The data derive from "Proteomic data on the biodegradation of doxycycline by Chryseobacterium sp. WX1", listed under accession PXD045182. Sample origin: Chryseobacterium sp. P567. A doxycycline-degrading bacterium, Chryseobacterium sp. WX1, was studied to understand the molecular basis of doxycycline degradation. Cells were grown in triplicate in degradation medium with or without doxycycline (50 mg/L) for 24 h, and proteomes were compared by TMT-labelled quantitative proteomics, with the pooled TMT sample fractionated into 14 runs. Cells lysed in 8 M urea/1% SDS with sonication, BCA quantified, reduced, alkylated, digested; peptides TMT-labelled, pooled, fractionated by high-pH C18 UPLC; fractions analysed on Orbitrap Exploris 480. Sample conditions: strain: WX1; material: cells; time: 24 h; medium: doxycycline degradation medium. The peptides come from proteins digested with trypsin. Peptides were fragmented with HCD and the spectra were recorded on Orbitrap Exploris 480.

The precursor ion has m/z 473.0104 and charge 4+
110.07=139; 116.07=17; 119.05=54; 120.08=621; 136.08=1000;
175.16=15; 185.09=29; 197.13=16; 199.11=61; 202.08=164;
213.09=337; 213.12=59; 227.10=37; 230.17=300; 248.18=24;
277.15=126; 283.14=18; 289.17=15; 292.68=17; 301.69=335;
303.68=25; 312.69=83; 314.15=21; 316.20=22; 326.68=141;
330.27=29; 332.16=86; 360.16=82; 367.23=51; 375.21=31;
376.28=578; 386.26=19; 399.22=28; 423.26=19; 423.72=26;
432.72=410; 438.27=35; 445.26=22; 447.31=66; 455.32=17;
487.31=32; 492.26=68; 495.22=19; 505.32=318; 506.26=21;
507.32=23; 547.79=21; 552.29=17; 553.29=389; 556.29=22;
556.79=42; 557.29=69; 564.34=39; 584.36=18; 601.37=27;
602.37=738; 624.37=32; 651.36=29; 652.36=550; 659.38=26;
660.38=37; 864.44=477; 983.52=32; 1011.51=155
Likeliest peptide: (+229.16)-HADVPDFYLPEK(+229.16)
Confidence: almost certain, 99%
Mods: a TMT 6/10/11-plex tag on the N-terminus and a TMT 6/10/11-plex tag on K12
Elemental formula: C83[13C]8H135N17[15N]2O24
Monoisotopic mass: 1888.0136 Da
Precursor mass error: -0.6 ppm
Bonds covered: 10 of 11
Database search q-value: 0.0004
Measured neutral mass: 1888.012 Da
Termini: one end was not made by the enzyme
Order taken from the database: Y8-L9
Interpreted peaks:
110.07=139 "imm H"; 116.07=17 "?"; 119.05=54 "?"; 120.08=621 "imm F"; 136.08=1000 "imm Y";
175.16=15 "?"; 185.09=29 "int(PD-CO)"; 197.13=16 "int(VP)"; 199.11=61 "int(PE-CO)"; 202.08=164 "?";
213.09=337 "int(PD)"; 213.12=59 "?"; 227.10=37 "int(PE)"; 230.17=300 "cleaved tag"; 248.18=24 "?";
277.15=126 "b3(2+)"; 283.14=18 "?"; 289.17=15 "?"; 292.68=17 "y3-H2O(2+)"; 301.69=335 "y3(2+)";
303.68=25 "?"; 312.69=83 "?"; 314.15=21 "?"; 316.20=22 "?"; 326.68=141 "b4(2+)";
330.27=29 "?"; 332.16=86 "?"; 360.16=82 "int(PDF)"; 367.23=51 "b1"; 375.21=31 "b5(2+)";
376.28=578 "y1"; 386.26=19 "?"; 399.22=28 "?"; 423.26=19 "?"; 423.72=26 "b6-H2O(2+)";
432.72=410 "b6(2+)"; 438.27=35 "b2"; 445.26=22 "?"; 447.31=66 "?"; 455.32=17 "?";
487.31=32 "y2-H2O"; 492.26=68 "?"; 495.22=19 "?"; 505.32=318 "y2"; 506.26=21 "b7(2+)";
507.32=23 "?"; 547.79=21 "?"; 552.29=17 "?"; 553.29=389 "b3"; 556.29=22 "?";
556.79=42 "?"; 557.29=69 "?"; 564.34=39 "?"; 584.36=18 "y3-H2O"; 601.37=27 "?";
602.37=738 "y3"; 624.37=32 "a4"; 651.36=29 "?"; 652.36=550 "b4"; 659.38=26 "?";
660.38=37 "?"; 864.44=477 "b6"; 983.52=32 "a7"; 1011.51=155 "b7"